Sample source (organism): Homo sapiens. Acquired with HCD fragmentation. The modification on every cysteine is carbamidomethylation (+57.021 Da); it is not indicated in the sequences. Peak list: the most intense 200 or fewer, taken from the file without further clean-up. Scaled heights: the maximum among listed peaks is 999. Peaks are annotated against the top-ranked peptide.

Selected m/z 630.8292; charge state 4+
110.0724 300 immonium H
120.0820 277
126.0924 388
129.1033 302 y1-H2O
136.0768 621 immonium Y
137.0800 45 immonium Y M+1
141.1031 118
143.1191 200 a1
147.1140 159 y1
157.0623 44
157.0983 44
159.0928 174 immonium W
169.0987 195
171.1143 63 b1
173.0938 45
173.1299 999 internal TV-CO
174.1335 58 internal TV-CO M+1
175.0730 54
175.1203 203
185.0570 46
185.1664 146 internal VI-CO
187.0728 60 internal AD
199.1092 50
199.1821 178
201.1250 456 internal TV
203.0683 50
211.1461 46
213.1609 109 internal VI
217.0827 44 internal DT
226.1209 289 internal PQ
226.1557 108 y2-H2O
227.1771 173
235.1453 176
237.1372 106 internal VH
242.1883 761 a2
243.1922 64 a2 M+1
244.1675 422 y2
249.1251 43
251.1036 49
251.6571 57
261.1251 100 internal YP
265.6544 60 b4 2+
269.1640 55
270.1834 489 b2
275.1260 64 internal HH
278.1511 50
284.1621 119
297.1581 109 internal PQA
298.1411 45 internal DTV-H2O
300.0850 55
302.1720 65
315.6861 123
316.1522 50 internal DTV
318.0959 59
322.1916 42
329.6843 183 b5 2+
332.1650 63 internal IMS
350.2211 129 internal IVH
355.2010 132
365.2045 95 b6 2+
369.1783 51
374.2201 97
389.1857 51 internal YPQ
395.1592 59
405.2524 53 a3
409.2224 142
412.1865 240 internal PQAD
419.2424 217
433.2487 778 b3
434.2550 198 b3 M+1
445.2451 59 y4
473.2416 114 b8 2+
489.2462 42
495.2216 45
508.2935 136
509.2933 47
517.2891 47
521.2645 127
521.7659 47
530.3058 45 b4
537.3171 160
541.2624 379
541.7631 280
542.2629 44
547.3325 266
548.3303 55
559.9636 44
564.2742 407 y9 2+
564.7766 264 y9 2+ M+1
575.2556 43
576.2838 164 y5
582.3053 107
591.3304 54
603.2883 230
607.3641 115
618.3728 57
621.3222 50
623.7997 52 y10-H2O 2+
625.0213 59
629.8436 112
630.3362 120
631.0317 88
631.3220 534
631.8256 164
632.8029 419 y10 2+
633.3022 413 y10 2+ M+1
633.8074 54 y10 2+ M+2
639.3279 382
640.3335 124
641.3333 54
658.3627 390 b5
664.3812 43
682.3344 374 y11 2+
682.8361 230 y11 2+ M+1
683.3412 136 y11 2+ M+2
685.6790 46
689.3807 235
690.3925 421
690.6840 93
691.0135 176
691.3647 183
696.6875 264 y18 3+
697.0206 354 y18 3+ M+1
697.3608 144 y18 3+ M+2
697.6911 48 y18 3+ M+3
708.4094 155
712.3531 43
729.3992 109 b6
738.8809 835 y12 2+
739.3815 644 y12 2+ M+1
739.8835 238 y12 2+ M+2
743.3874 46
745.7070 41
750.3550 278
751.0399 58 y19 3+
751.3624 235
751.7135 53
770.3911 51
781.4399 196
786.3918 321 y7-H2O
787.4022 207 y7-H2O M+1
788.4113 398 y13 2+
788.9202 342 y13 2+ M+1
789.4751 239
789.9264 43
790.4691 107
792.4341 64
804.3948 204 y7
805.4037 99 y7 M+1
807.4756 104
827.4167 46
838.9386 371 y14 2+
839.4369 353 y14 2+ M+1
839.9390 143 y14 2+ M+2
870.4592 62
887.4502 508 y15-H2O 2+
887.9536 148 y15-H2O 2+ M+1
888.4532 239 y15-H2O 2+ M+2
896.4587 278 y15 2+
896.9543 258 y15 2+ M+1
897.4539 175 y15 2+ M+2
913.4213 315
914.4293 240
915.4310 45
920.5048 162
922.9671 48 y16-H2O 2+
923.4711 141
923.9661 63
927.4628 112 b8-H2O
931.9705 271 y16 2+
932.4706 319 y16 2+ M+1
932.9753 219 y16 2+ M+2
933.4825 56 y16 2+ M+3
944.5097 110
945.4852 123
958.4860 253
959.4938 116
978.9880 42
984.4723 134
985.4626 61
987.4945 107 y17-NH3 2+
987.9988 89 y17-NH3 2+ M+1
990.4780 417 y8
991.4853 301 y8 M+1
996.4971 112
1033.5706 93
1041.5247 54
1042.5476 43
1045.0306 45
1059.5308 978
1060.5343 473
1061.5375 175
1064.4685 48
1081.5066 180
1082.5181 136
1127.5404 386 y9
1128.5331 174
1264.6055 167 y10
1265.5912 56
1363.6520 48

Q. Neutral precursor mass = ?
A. Computed: 2519.288 Da. Method: (m/z − 1.00728) × 4.

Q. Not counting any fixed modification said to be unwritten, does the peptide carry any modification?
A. Yes: acetylation on the N-terminus.

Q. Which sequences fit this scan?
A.
1) (ac)-KVYPQADTVIVHHWDIMSNPK (confident, 99%)

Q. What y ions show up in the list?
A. y1, y2, y4, y5, y7, y8, y9, y10, y11, y12, y13, y14, y15, y16, y18 and y19.

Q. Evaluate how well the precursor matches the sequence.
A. The computed m/z is 630.8231; the error is therefore +9.7 ppm.

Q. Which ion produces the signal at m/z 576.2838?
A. m/z 576.2838 is assigned as y5, that is, the last 5 residues (MSNPK), charge 1+.

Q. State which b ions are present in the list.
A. b1, b2, b3, b4, b5, b6 and b8.